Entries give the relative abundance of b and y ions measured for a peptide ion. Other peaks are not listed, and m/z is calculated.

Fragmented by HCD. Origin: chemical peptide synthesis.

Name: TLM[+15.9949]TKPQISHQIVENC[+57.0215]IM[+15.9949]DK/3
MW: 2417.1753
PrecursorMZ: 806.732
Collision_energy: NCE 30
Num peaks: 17
147.11 23 y1
215.14 35 b2
362.17 19 b3
409.18 21 y3
463.22 19 b4
577.31 16 b10²⁺
641.33 63 b11²⁺
697.88 35 b12²⁺
701.83 26 y11²⁺
914.44 100 y15²⁺
925.38 40 y7
978.49 21 y16²⁺
1024.44 70 y8
1029.01 33 y17²⁺
1102.53 28 y18²⁺
1137.53 35 y9
1265.59 16 y10

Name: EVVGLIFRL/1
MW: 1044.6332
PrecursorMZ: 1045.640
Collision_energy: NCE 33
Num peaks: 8
229.12 14 b2
385.21 59 b4
435.27 13 y3
498.29 100 b5
611.38 34 b6
718.46 12 y6
914.55 90 b8
916.60 84 y8

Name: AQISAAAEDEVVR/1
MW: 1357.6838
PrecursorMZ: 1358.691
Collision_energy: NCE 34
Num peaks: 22
175.12 54 y1
200.10 15 b2
274.19 6 y2
313.19 7 b3
373.26 21 y3
400.22 5 b4
471.26 4 b5
502.30 100 y4
542.29 9 b6
613.33 5 b7
617.33 32 y5
742.37 3 b8
746.37 4 y6
817.41 5 y7
857.40 3 b9
888.44 7 y8
959.48 6 y9
986.44 7 b10
1046.51 5 y10
1085.51 3 b11
1159.60 4 y11
1184.58 3 b12

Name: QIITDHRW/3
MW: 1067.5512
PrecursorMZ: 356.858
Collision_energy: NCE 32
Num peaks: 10
205.10 2 y1
249.63 30 y3²⁺
307.15 13 y4²⁺
357.67 25 y5²⁺
361.20 23 y2
414.21 5 y6²⁺
498.26 100 y3
613.28 23 y4
714.33 37 y5
827.42 3 y6